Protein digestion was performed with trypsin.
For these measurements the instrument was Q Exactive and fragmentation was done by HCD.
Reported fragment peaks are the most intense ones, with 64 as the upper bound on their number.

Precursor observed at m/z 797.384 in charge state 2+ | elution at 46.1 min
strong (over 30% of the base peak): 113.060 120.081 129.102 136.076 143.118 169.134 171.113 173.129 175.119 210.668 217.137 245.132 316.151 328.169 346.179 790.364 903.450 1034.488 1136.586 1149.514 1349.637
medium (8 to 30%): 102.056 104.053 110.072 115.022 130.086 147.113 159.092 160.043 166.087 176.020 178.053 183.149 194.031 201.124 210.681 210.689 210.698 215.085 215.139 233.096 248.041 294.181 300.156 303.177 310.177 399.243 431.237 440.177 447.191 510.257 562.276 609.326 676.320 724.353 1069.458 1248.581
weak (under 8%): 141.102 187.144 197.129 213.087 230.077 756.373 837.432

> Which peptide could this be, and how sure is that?
LMTVDMLNNMQGAR (prob. 0.99)

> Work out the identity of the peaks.
175.119 y1; 303.177 y3; 431.237 y4; 562.276 y5; 676.320 y6; 790.364 y7; 903.450 y8; 1034.488 y9; 1149.514 y10; 1248.581 y11; 1349.637 y12; 245.132 b2; 346.179 b3; 328.169 b3-H2O; 217.137 a2; 173.129 internal TV-CO; 201.124 internal TV; 215.085 internal MT-H2O; 233.096 internal MT; 316.151 internal TVD; 447.191 internal MTVD; 104.053 M immonium

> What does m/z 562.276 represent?
The m/z 562.276 peak is y5, meaning the last 5 residues (MQGAR), charge 1+.

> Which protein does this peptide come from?
Bleomycin hydrolase (A0A1I8G844), residues 317 to 330; it is shared, with other genes numbering 4.

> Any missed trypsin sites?
No missed cleavages.